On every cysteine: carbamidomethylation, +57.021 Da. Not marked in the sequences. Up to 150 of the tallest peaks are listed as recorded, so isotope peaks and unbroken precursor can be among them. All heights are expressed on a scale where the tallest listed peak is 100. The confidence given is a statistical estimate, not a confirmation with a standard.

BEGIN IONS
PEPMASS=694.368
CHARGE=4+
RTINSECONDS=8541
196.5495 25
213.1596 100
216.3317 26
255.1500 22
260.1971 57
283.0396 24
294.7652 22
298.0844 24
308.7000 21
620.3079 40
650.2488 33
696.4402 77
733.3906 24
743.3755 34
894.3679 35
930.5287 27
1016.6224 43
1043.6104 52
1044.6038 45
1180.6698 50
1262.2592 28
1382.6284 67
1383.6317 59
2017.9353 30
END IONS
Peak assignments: 260.1971 [y2+], 620.3079 [y5+], 733.3906 [y6+], 1382.6284 [y11+], 213.1596 [b2+], 650.2488 [internal PEMYE], 1383.6317 [y11+ isotope]
Match: VLAAGGRPIIGHLHPEMYEIMNDIK
Match probability: 0.60
Could also be: n/a
Observed mass: 2773.443 Da

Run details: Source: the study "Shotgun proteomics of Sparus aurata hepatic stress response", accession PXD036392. The sample was taken from Sparus aurata. Conditions of this sample: material: liver; trial: hypoxia; time: 48 h. Proteolytic enzyme: trypsin. Source instrument: Q Exactive.